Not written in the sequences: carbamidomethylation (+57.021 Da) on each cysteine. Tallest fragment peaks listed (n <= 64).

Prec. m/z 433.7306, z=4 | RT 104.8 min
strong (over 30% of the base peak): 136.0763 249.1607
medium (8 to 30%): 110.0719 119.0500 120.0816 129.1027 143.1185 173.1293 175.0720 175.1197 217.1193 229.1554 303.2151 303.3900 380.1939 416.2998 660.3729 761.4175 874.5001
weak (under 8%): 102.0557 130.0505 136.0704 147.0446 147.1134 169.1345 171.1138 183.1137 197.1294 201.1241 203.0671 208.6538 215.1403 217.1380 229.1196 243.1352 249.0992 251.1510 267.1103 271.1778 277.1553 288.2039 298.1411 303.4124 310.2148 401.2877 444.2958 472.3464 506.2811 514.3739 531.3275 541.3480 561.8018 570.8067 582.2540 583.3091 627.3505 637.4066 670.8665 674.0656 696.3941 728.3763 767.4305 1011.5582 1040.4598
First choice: YIDSIEHLTEDLKR
Posterior probability: 99%
Modified residues: none; Elemental formula: C76H122N20O26; Monoisotopic mass: 1730.8839 Da; Mass error: +5.4 ppm; Intensity explained: 67%; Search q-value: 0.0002; Source protein: GM02445p (Dmel\CG11679, Q9VXQ8); Organism: Drosophila melanogaster; Observed mass: 1730.893 Da; Order not shown by the fragments: Y1-I2
Ions assigned:
- imm E, 102.06
- imm H, 110.07
- imm Y, 136.08
- SI-CO internal, 173.13
- DS-CO internal, 175.07
- y1, 175.12
- SI-H2O internal, 183.11
- LT-H2O internal, 197.13
- SI internal, 201.12
- DS internal, 203.07
- y3²⁺, 208.65
- LT internal, 215.14
- ID internal, 229.12
- IE internal, 243.14
- EH-H2O internal, 249.10
- a2, 249.16
- HL internal, 251.15
- EH internal, 267.11
- b2, 277.16
- y2, 303.22
- IEH internal, 380.19
- y3, 416.30
- y8²⁺, 506.28
- y4, 531.33
- y9-H2O²⁺, 561.80
- y9²⁺, 570.81
- y10²⁺, 627.35
- y5, 660.37
- y11²⁺, 670.87
- y12²⁺, 728.38
- y6, 761.42
- y7, 874.50
- y8, 1011.56

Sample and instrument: The sample was obtained from Drosophila melanogaster. Enzymatic digestion was performed using trypsin. Ion dissociation was performed by HCD.